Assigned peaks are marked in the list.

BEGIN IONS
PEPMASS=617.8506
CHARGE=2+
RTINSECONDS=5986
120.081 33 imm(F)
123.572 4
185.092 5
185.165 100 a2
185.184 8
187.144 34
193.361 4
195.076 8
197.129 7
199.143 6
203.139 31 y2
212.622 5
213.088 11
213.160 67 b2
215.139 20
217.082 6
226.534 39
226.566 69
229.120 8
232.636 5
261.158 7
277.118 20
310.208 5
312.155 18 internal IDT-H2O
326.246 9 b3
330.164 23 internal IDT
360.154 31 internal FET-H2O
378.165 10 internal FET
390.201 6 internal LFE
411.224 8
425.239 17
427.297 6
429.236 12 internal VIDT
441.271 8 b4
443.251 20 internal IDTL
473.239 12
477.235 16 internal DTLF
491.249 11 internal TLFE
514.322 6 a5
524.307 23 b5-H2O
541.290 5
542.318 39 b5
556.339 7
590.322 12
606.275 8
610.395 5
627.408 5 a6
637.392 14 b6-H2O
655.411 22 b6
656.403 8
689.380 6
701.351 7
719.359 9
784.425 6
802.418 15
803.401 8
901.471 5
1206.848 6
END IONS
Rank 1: LVIDTLFETIA
Certainty: 99%
Modifications: none
Molecular formula: C58H95N11O18
Calculated monoisotopic mass: 1233.6857 Da
Bond coverage: 6 of 10
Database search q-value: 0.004
Species: Fervidobacterium pennivorans
Neutral mass: 1233.687 Da
Peptide ends: one end was not made by the enzyme
Order taken from the database: L1-V2, F7-T9, I10-A11

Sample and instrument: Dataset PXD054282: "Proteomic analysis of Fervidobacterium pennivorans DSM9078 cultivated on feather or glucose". Sample: Fervidobacterium pennivorans DSM 9078. Experimental condition: strain: DSM 9078; genome: CP003260. The proteins underwent trypsin digestion. The peptides were measured on Orbitrap Exploris 480.